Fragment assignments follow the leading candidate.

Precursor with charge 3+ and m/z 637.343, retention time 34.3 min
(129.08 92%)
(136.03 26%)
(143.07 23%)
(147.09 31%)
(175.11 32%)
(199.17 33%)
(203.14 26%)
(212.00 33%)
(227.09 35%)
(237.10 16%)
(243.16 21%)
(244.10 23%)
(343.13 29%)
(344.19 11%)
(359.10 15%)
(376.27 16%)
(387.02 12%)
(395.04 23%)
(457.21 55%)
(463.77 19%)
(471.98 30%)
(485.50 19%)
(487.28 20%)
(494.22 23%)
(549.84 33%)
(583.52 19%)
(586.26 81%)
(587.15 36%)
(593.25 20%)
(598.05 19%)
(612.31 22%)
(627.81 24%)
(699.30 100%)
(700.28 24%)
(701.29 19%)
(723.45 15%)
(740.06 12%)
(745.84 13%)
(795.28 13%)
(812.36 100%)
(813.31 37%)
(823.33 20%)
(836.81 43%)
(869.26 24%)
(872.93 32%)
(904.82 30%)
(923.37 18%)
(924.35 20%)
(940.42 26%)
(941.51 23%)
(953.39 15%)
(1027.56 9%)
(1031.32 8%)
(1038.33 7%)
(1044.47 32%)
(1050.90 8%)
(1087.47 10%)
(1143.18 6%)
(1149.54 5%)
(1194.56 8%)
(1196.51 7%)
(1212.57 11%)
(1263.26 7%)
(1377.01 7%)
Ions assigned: 129.08 [b2²⁺] | 175.11 [y1] | 343.13 [y3] | 457.21 [y4] | 485.50 [b12³⁺ or b8²⁺] | 549.84 [b9²⁺] | 586.26 [y5] | 587.15 [y5 iso1] | 612.31 [b5] | 699.30 [y6] | 700.28 [y6 iso1] | 795.28 [y7-NH3 or a7] | 812.36 [y7] | 813.31 [y7 iso1] | 823.33 [b7] | 940.42 [y8] | 953.39 [b8-NH3] | 1087.47 [y9] | 1194.56 [b10-NH3]
Candidates:
1. KKEPEPNFQLLENPAR: very high
Mods: none | Calculated monoisotopic mass: 1909.0058 Da | Intensity explained: 46% | Bonds covered: 10 of 15 | Measured neutral mass: 1909.007 Da

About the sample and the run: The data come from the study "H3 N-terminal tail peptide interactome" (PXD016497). Sample organism: Xenopus laevis. Sample conditions: material: egg extract; extract: biotinylated H3.3 N-terminal tail peptide pull-down, streptavidin beads. enzyme=trypsin. Instrument used: Orbitrap Fusion. Fragmentation used: HCD. Low-resolution MS/MS; allow 0.5 m/z on fragment masses.